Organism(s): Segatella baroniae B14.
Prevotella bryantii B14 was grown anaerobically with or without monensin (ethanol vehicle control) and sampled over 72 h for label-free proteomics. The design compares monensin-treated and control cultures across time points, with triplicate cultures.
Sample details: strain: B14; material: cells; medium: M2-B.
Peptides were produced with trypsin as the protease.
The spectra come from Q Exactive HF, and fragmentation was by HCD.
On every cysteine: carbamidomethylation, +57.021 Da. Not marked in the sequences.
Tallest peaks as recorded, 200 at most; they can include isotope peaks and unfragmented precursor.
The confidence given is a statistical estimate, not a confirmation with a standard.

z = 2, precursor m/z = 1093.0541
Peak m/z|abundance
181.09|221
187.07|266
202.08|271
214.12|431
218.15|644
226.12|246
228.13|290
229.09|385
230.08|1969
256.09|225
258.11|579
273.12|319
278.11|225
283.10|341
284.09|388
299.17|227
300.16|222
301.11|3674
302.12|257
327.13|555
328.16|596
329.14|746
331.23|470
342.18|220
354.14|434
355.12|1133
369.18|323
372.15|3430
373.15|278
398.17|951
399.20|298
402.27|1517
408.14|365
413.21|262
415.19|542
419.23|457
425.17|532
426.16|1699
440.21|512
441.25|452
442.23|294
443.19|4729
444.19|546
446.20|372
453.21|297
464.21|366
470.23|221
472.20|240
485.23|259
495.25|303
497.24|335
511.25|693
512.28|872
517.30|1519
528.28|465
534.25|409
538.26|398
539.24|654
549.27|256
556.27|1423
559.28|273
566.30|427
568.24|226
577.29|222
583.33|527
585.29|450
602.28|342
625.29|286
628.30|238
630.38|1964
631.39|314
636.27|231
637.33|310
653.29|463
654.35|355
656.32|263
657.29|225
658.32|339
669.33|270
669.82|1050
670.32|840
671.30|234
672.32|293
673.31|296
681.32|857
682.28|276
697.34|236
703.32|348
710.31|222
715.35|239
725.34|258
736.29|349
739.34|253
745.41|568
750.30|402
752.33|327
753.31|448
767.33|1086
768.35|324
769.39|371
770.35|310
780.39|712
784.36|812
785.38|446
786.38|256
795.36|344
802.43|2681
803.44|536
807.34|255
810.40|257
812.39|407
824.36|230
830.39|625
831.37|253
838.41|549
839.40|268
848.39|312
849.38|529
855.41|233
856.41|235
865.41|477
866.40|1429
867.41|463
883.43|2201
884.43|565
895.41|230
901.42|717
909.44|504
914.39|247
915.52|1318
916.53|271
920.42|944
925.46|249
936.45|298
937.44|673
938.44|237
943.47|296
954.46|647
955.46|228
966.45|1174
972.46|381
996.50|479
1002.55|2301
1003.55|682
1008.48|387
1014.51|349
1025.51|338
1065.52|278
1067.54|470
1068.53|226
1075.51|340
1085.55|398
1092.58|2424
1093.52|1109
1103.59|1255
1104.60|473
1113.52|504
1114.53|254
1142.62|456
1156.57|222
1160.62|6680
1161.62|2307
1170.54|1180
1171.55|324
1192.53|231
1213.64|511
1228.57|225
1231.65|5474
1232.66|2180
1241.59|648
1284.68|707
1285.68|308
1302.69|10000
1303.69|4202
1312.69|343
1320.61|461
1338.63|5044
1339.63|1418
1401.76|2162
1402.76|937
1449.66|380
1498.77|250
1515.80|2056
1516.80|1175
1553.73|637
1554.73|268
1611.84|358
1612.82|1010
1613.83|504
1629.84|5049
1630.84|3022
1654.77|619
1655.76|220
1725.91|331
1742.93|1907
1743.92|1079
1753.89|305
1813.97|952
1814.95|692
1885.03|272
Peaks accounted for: 218.15 y2 +AK; 331.23 y3 +L; 402.27 y4 +A; 517.30 y5 +D; 630.38 y6 +I; 745.41 y7 +D; 802.43 y8 +G; 915.52 y9 +L; 1002.55 y10 +S; 1103.59 y11 +T; 1160.62 y12 +G; 1231.65 y13 +A; 1302.69 y14 +A; 1401.76 y15 +V; 1515.80 y16 +N; 1629.84 y17 +N; 1742.93 y18 +I; 1813.97 y19 +A; 230.08 b2 +ND; 301.11 b3 +A; 372.15 b4 +A; 443.19 b5 +A; 556.27 b6 +I; 784.36 b8 +NN; 883.43 b9 +V; 954.46 b10 +A; 1025.51 b11 +A; 1213.64 y13-H2O; 1284.68 y14-H2O; 1498.77 y16-NH3; 1611.84 y17-H2O; 1612.82 y17-NH3; 1725.91 y18-NH3; 283.10 b3-H2O; 284.09 b3-NH3; 354.14 b4-H2O; 355.12 b4-NH3; 425.17 b5-H2O; 426.16 b5-NH3; 538.26 b6-H2O; 539.24 b6-NH3; 653.29 b7-NH3; 767.33 b8-NH3; 865.41 b9-H2O; 866.40 b9-NH3; 936.45 b10-H2O; 937.44 b10-NH3; 1008.48 b11-NH3; 202.08 a2; 273.12 a3; 415.19 a5; 528.28 a6; 187.07 internal DA; 214.12 internal NV; 228.13 internal IN; 229.09 internal NN; 258.11 internal DAA; 299.17 internal AIN; 300.16 internal IDA; 328.16 internal NNV; 329.14 internal DAAA; 342.18 internal INN; 413.21 internal AINN; 302.12 b3+i; 444.19 b5+i; 631.39 y6+i; 803.44 y8+i; 867.41 b9-NH3+i; 884.43 b9+i; 938.44 b10-NH3+i; 955.46 b10+i; 1003.55 y10+i; 1104.60 y11+i; 1161.62 y12+i; 1232.66 y13+i; 1285.68 y14-H2O+i; 1303.69 y14+i; 1402.76 y15+i; 1516.80 y16+i; 1613.83 y17-NH3+i; 1630.84 y17+i; 1743.92 y18+i
Suggested sequence: NDAAAINNVAAGTSLGDIDALAK (99%)
From protein: Small ribosomal subunit protein bS1 (PBR_2594, D8DYU9)
Species: Segatella baroniae